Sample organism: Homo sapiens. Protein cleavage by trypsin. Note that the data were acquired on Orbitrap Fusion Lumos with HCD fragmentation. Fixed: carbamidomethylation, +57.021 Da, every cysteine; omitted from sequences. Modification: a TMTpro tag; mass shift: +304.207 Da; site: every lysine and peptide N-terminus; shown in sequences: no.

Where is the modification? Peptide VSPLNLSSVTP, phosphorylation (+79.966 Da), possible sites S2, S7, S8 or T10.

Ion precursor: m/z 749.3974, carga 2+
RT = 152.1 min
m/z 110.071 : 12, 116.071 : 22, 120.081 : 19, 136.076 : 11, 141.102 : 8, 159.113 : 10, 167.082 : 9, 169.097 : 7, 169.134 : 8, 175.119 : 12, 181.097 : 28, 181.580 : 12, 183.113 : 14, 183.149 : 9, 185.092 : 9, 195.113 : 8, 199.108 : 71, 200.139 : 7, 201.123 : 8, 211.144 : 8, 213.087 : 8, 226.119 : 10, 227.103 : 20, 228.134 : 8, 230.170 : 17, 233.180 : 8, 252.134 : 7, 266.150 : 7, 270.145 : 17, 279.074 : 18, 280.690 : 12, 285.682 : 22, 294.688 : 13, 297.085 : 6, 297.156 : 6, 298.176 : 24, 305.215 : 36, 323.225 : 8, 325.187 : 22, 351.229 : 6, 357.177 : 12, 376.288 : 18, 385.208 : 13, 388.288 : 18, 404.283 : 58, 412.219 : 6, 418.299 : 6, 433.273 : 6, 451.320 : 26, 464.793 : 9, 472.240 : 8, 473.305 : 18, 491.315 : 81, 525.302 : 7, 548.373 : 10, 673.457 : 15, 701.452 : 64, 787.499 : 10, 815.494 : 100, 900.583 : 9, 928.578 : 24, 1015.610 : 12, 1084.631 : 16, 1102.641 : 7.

Take y2 at 297.085 and b8 at 1102.641: this evidence fits T10 and not S8. There is a fit between y2 at 297.085, b7 at 1015.610 and b8 at 1102.641 and T10, and none between y2 at 297.085, b7 at 1015.610 and b8 at 1102.641 and S7. A fit to b2 at 491.315, b4 at 701.452 and b5 at 815.494 is obtained with T10 and not with S2. Site assignment: T10 (VSPLNLSSVT[Phospho]P).

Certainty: near certain
Marked peaks:
* 815.494 = b5
* 491.315 = b2
* 199.108 = y2-H3PO4
* 701.452 = b4
* 404.283 = b1
* 305.215 = tag ion
* 298.176 = y3-H3PO4
* 928.578 = b6
* 325.187 = internal-PLN
* 116.071 = y1
* 279.074 = y2-H2O
* 473.305 = b2-H2O
* 376.288 = a1
* 1084.631 = b8-H2O
* 673.457 = a4
* 183.113 = internal-LS-H2O
* 385.208 = y4-H3PO4
* 1015.610 = b7
* 787.499 = a5
* 185.092 = internal-SP
* 183.149 = internal-PL-CO
* 900.583 = a6
* 167.082 = internal-SP-H2O
* 211.144 = internal-PL
* 472.240 = y5-H3PO4
* 228.134 = internal-LN
* 201.123 = internal-LS
* 200.139 = internal-LN-CO
* 1102.641 = b8
* 525.302 = internal-PLNLS
* 412.219 = internal-SPLN
* 297.085 = y2